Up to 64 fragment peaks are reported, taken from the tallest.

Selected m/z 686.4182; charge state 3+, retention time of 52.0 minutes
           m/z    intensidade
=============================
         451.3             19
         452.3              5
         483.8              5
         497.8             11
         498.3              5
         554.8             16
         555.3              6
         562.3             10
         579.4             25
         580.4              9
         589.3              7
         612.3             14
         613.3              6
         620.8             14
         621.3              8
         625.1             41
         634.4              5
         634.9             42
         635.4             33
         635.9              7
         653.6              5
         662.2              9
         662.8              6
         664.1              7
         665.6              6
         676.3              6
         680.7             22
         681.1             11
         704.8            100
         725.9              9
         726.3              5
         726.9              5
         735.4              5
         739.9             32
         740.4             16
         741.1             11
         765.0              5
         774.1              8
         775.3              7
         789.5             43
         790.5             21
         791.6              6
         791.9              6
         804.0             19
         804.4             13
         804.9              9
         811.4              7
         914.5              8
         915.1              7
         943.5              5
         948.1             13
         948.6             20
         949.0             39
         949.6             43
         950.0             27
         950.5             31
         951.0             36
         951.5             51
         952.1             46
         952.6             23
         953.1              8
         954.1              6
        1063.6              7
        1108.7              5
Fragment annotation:
y1 +K(tmtpro): 451.3
y2 +Q: 579.4
y4 +PI: 789.5
y5 +C(cam): 949.6
y6 +N: 1063.6
b4²⁺: 497.8
b5 +N: 1108.7
b5²⁺: 554.8
b6²⁺ +C(cam): 634.9
b8²⁺ +PI: 739.9
b9²⁺ +Q: 804.0
y2-NH3: 562.3
precursor-H2O³⁺: 680.7
y1 iso1: 452.3
y2 iso1: 580.4
y4 iso1: 790.5
Rank 1: (tmtpro)-K(tmtpro)SGINC(cam)PIQK(tmtpro) (confidence 0.98)
Mods: a TMTpro tag on the N-terminus, a TMTpro tag on K1, carbamidomethylation on C6 and a TMTpro tag on K10 | Elemental formula: C72[13C]21H160N18[15N]6O24S | Calculated monoisotopic mass: 2056.2285 Da | Precursor mass error: +2.1 ppm | Matched intensity: 31% | Bond coverage: 5 of 9 | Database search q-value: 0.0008 | Measured neutral mass: 2056.233 Da

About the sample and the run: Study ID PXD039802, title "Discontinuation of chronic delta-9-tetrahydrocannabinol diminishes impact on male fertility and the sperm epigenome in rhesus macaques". The sample was obtained from Macaca mulatta. Conditions of this sample: run type: fraction series; material: seminal fluid; mixed conditions: pre-THC, moderate THC, heavy THC and post-discontinuation samples plus pooled reference. Enzymatic digestion was performed using trypsin. Source instrument: Orbitrap Fusion. MS2 resolution: low (0.5 m/z tolerance).